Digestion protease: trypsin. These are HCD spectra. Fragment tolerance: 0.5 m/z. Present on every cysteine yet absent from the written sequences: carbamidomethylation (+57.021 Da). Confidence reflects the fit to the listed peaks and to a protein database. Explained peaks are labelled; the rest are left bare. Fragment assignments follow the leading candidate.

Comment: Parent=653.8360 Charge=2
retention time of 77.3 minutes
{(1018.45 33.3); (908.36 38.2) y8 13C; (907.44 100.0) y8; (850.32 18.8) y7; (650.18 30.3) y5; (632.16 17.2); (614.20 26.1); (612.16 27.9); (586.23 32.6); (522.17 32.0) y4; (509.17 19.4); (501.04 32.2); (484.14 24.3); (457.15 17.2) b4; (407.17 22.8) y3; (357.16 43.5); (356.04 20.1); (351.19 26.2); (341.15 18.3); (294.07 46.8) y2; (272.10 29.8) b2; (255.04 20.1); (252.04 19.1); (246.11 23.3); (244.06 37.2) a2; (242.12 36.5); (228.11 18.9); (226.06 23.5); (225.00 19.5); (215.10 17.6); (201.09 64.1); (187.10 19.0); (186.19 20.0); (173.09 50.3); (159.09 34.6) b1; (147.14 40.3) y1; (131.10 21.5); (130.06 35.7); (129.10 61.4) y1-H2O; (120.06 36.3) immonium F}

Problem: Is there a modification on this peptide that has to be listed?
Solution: Yes, this peptide has carbamylation on the N-terminus.

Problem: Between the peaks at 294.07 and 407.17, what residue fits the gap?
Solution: Peak-to-peak difference 113.10; matches leucine or isoleucine (L/I), residue mass 113.08.

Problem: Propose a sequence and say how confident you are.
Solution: [Carbamyl]-DIQGSLQDIFK
How sure: 0.85